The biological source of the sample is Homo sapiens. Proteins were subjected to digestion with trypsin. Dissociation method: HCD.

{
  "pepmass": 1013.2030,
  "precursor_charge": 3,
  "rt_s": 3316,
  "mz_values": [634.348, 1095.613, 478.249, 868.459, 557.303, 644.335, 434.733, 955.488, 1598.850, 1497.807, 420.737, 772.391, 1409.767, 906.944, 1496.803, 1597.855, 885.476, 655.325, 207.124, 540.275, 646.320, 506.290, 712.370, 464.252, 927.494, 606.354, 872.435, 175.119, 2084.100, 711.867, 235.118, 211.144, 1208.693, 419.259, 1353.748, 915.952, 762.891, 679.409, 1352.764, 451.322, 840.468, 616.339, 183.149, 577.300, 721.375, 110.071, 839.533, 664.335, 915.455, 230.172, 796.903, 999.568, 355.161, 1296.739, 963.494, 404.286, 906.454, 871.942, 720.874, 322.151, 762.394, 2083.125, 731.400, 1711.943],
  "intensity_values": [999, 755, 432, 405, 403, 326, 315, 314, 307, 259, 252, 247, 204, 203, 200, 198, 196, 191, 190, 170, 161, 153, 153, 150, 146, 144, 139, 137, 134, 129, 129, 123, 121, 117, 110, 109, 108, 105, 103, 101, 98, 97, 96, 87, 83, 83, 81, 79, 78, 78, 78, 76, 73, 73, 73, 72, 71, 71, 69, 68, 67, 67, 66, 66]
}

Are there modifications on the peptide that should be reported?
Yes. On the peptide: a TMTpro tag on the N-terminus.

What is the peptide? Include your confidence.
(+304.21)-NSQPHSPTSSLTSGGSLPLLQSPPSTR
Est. probability: 99%

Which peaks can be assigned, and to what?
mz,ion
634.348,b3
1095.613,y10
478.249,b6^2+
868.459,b5
557.303,y5
644.335,y6
434.733,b5^2+
955.488,b6
1598.850,y16 iso1
1497.807,y15 iso1
772.391,y7
1409.767,y14
906.944,b16-NH3^2+
1496.803,y15
1597.855,y16
885.476,y8
655.325,b10-H2O^2+
207.124,int. PH-CO
540.275,y5-NH3
506.290,b2
712.370,b11-NH3^2+
927.494,a6
606.354,a3
175.119,y1
711.867,b11-H2O^2+
235.118,int. PH
211.144,int. LP
1208.693,y11
419.259,b1
915.952,b16^2+ iso1
762.891,b12-NH3^2+
1352.764,y13
840.468,a5
616.339,b3-H2O
183.149,int. LP-CO
577.300,b8^2+
721.375,b11^2+ iso1
110.071,H immonium
664.335,b10^2+
915.455,b16^2+
906.454,b16-H2O^2+
871.942,b15^2+
720.874,b11^2+
322.151,int. PHS
762.394,b12-H2O^2+
2083.125,y21
731.400,b4

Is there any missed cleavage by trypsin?
No missed cleavages.

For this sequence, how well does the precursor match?
Against the calculated m/z of 1013.2006, the error is +2.3 ppm.

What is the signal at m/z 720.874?
The ion b11^2+ gives the peak at m/z 720.874; it corresponds to the first 11 residues (NSQPHSPTSSL), charge 2+.